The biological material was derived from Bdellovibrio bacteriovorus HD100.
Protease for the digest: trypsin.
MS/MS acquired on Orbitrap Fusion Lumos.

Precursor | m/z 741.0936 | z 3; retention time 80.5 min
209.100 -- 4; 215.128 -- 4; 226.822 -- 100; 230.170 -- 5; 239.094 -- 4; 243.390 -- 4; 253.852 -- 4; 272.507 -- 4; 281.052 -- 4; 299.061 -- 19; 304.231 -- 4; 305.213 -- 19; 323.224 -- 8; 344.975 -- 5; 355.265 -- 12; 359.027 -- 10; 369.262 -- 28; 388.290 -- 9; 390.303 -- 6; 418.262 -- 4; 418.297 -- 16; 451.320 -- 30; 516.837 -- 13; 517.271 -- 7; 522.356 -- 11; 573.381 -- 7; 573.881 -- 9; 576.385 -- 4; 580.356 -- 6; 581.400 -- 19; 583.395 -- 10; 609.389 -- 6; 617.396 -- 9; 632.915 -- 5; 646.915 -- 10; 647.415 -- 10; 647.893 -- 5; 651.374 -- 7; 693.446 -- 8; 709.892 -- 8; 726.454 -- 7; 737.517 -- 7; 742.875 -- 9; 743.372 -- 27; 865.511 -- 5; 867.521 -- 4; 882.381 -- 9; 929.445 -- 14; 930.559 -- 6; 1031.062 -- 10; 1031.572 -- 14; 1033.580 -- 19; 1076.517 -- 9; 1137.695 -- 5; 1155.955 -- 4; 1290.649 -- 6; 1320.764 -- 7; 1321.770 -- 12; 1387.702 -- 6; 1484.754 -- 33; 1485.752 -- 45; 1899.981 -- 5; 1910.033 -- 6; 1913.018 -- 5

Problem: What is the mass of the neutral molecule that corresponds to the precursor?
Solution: 2220.259 Da. Working: subtract the proton mass 1.00728 from the m/z, then multiply by 3.

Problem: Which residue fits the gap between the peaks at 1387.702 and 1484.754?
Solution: It works out to 97.052, which fits proline (P) (residue mass 97.053).

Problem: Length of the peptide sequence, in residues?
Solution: 13 amino acid residues.

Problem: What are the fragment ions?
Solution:
m/z 517.271: y4
m/z 743.372: y6
m/z 929.445: y7
m/z 1076.517: y8
m/z 1290.649: y10
m/z 1387.702: y11
m/z 1484.754: y12
m/z 742.875: y12^2
m/z 737.517: b1
m/z 369.262: b1^2
m/z 516.837: b4^2
m/z 573.381: b5^2
m/z 646.915: b6^2
m/z 305.213: whole tag
m/z 573.881: b5^2 isotope
m/z 647.415: b6^2 isotope
m/z 1485.752: y12 isotope

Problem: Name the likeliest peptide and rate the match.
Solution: (tmtpro)-K(tmtpro)PPTLFWPEINDR - near certain

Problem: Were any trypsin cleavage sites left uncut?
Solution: None.